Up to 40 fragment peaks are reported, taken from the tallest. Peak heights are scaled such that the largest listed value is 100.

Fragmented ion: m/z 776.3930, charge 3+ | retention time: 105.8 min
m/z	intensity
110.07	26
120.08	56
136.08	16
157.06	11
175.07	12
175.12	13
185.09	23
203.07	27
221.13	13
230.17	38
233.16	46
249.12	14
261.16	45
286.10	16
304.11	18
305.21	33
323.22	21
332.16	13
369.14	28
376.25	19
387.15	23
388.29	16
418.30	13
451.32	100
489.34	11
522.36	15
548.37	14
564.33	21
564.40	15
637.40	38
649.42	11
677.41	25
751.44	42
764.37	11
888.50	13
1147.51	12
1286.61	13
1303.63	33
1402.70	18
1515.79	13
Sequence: SDTTFLFLVGQDDHNWK[TMTpro], 99%
Modifications: a TMTpro tag on K17; Chemical formula: C100[13C]7H156N24[15N]2O32; Calculated mass: 2326.1555 Da; Error: +0.7 ppm; Cleavages seen: 9 of 16; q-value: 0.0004; Stretches of unproven order: S1-D2, T4-F7, G10-D13
Fragment assignments: y1 = 451.32 | y2 = 637.40 | y3 = 751.44 | y4 = 888.50 | y8 = 1303.63 | y9 = 1402.70 | y10 = 1515.79 | b2 = 203.07 | b3 = 304.11 | y8-NH3 = 1286.61 | b3-H2O = 286.10 | b4-H2O = 387.15 | a2 = 175.07 | int(TF-CO) = 221.13 | int(FL-CO) = 233.16 | int(TF) = 249.12 | int(FL) = 261.16 | imm(H) = 110.07 | imm(F) = 120.08 | intact tag = 305.21

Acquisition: The biological source of the sample is Mus musculus. The sample: material: chondrocytes; extract: total protein (unenriched); fraction: 05. Proteolysis: trypsin. Instrument of acquisition: Orbitrap Fusion Lumos.